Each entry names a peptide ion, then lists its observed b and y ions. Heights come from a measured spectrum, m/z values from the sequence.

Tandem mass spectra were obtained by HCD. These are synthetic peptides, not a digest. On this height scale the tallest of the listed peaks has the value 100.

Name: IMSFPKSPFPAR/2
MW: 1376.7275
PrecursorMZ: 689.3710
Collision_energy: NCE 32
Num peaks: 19
175.119 12 y1
245.132 27 b2
332.164 22 b3
343.209 4 y3
401.732 2 y7++
450.259 23 y8++
479.232 1 b4
523.793 11 y9++
567.309 10 y10++
587.330 24 y5
632.829 20 y11++
674.362 33 y6
791.412 3 b7
802.457 11 y7
899.510 100 y8
1046.578 6 y9
1133.610 35 y10
1203.623 1 b11
1264.651 4 y11

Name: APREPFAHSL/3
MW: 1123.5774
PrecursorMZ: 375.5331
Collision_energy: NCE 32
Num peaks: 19
110.071 100 imm. H
132.102 7 y1
169.097 1 b2
219.134 14 y2
227.624 4 b4++
276.150 3 b5++
325.198 8 b3
336.179 3 y6++
349.685 2 b6++
356.193 16 y3
427.230 14 y4
454.241 23 b4
478.751 3 y8++
527.277 10 y9++
551.294 6 b5
574.298 7 y5
671.351 12 y6
698.362 74 b6
769.399 7 b7

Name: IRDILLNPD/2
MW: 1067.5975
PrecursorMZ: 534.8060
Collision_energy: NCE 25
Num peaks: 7
231.098 100 y2
345.140 9 y3
419.761 2 b7++
498.303 2 b4
611.388 8 b5
724.472 18 b6
838.515 79 b7

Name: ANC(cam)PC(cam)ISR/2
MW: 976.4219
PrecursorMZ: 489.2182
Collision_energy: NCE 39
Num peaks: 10
175.119 14 y1
186.087 28 b2
262.151 15 y2
316.663 14 y5++
346.118 7 b3
375.235 13 y3
396.678 2 y6++
535.266 29 y4
632.318 100 y5
792.349 23 y6

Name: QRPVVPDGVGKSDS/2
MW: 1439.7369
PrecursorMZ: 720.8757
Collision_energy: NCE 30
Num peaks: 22
285.167 35 b2
308.109 4 y3
425.233 4 b8++
436.204 17 y4
481.288 13 b4
493.225 46 y5
567.325 11 b11++
580.357 100 b5
592.294 3 y6
610.841 40 b12++
649.315 39 y7
656.846 4 y13++
668.354 67 b13++
764.342 3 y8
792.436 53 b7
849.458 20 b8
861.395 54 y9
948.526 55 b9
960.463 6 y10
1005.548 34 b10
1133.643 9 b11
1156.584 18 y12

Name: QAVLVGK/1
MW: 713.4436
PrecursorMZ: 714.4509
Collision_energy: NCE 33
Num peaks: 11
147.113 7 y1
200.103 37 b2
204.134 33 y2
299.171 100 b3
303.203 45 y3
412.255 61 b4
416.287 42 y4
511.324 11 b5
515.355 13 y5
568.345 4 b6
586.392 4 y6

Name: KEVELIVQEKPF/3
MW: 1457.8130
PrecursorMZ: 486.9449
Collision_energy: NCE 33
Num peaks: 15
166.086 55 y1
258.145 19 b2
263.139 57 y2
324.671 5 y5++
357.213 6 b3
374.205 14 y6++
391.234 20 y3
486.256 18 b4
520.277 22 y4
599.340 100 b5
601.345 6 y10++
648.335 31 y5
712.424 71 b6
747.404 24 y6
811.492 6 b7

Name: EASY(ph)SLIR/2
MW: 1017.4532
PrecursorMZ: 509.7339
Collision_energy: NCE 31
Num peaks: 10
175.119 45 y1
201.087 8 b2
288.203 36 y2
401.287 24 y3
409.694 100 y6++
445.213 9 y7++
488.319 99 y4
731.349 47 y5
818.381 68 y6
889.418 8 y7

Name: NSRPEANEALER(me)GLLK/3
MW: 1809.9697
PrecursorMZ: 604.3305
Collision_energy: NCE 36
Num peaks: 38
147.113 64 y1
202.082 7 b2
260.197 24 y2
292.643 2 b5++
300.713 6 y5++
328.162 1 b6++
358.183 30 b3
365.235 1 y6++
373.281 1 y3
385.183 14 b7++
421.777 7 y7++
430.302 7 y4
449.704 28 b8++
457.295 12 y8++
485.223 4 b9++
521.816 2 y9++
578.838 5 y10++
584.279 35 b5
600.419 9 y5
614.356 5 y11++
655.316 44 b6
691.345 12 b12++
719.855 49 b13++
727.404 16 y13++
729.462 36 y6
769.359 69 b7
776.397 100 b14++
805.455 2 y14++
832.939 68 b15++
842.546 50 y7
848.971 6 y15++
898.401 46 b8
913.583 41 y8
969.438 21 b9
1042.625 12 y9
1082.522 5 b10
1156.668 4 y10
1211.565 7 b11

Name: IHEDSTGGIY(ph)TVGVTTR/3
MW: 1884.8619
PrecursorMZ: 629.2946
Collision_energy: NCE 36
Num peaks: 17
175.119 12 y1
251.150 14 b2
276.167 2 y2
377.214 24 y3
380.193 8 b3
476.283 12 y4
495.220 5 b4
533.304 100 y5
582.252 2 b5
632.373 26 y6
683.299 2 b6
733.420 32 y7
740.321 5 b7
797.342 47 b8
910.427 29 b9
976.450 34 y8
1153.456 5 b10

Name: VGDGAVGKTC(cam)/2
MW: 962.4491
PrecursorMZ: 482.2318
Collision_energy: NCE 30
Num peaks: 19
157.097 26 b2
179.048 17 y1
272.124 21 b3
280.096 17 y2
282.644 2 y5++
318.163 3 y6++
329.146 8 b4
400.183 33 b5
404.187 5 y8++
408.191 8 y3
432.698 6 y9++
465.213 100 y4
499.251 8 b6
564.281 82 y5
635.318 21 y6
692.340 29 y7
785.415 7 b9
807.367 33 y8
864.388 64 y9